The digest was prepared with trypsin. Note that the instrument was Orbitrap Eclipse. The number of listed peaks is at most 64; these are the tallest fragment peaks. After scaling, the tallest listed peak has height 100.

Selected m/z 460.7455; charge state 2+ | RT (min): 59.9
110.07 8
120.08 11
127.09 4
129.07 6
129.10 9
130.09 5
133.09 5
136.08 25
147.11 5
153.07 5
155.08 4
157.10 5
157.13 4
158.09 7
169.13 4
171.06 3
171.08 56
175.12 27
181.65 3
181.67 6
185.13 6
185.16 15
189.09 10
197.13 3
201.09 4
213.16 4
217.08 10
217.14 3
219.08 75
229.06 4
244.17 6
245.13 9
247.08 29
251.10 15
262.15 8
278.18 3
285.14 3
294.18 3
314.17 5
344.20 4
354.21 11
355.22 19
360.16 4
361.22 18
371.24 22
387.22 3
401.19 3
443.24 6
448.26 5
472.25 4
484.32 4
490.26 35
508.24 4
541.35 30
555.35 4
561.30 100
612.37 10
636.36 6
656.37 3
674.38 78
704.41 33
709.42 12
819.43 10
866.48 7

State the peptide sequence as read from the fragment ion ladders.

In neutral form, the 2+ precursor at m/z 460.7455 has a mass of 919.476 Da.

In the y series, reading runs from the C-terminus and begins at water plus a proton (19.018):
y1 175.12: +156.10 = R
y3 371.24: +196.12 = a gap, perhaps P + V
y4 484.32: +113.08 = L/I
y5 541.35: +57.03 = G
y6 704.41: +163.06 = Y
y7 819.43: +115.02 = D
Gap between the last y ion and the whole peptide (MH+): 101.05 = T

Sequence with mass gaps: TDYGL[196.12 Da]R. Each L may be isoleucine.

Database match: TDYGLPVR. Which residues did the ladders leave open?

- PV: calculated 196.121, observed 196.12
The peptide's calculated mass is 919.476 Da.

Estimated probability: 99%
Peak labels: imm Y (136.08) | y1-NH3 (158.09) | y1 (175.12) | a2 (189.09) | b2 (217.08) | y6-NH3(2+) (344.20) | y3-NH3 (354.21) | y3 (371.24) | y4 (484.32) | y5 (541.35) | y6 (704.41) | y7 (819.43)
Likely co-fragmented peptide: DMLAEVSR (2+, m/z 460.73): b2 (247.08) | y2 (262.15) | b3 (360.16) | y3 (361.22) | y4 (490.26) | y5 (561.30) | y6 (674.38)